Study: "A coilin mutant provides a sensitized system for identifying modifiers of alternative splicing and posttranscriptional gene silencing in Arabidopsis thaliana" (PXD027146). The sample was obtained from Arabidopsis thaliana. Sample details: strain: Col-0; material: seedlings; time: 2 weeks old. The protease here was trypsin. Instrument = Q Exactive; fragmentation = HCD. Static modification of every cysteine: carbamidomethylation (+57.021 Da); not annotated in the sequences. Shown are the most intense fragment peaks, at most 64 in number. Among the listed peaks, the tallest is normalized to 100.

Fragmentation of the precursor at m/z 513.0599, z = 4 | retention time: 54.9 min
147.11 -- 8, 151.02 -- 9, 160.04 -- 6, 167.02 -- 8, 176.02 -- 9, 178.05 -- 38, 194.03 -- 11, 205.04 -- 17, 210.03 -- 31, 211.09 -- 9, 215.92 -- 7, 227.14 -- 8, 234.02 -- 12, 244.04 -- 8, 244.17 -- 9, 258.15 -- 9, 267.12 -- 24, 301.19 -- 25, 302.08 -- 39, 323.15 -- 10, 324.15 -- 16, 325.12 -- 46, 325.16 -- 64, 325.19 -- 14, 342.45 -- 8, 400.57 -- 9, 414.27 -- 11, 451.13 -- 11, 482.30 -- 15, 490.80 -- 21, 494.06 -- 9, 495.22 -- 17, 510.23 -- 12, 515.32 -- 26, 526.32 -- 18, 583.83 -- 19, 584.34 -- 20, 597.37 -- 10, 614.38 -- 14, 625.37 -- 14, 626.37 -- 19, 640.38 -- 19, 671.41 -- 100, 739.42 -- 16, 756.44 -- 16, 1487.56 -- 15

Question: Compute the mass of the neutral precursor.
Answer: 2048.210 Da, calculated as (m/z − 1.00728) × 4.

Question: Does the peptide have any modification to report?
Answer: None to report.

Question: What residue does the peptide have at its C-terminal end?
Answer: Lysine (K).

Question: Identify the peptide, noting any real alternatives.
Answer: RLQAGVNKLADLVGVTLGPK - 99%

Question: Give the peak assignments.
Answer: 671.41 y(7)+, 515.32 y(5)+, 301.19 y(3)+, 490.80 b(9)++, 584.34 b(11)++ isotope, 583.83 b(11)++, 640.38 b(12)++, 526.32 b(5)+, 739.42 b(7)+, 625.37 b(6)+, 614.38 y(6)+, 414.27 y(4)+, 244.17 y(2)+, 227.14 y(2)-NH3+, 147.11 y(1)+

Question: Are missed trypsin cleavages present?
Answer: Yes: after R1 and K8 (2 in all).

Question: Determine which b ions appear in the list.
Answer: b5, b6, b7, b9, b11 and b12.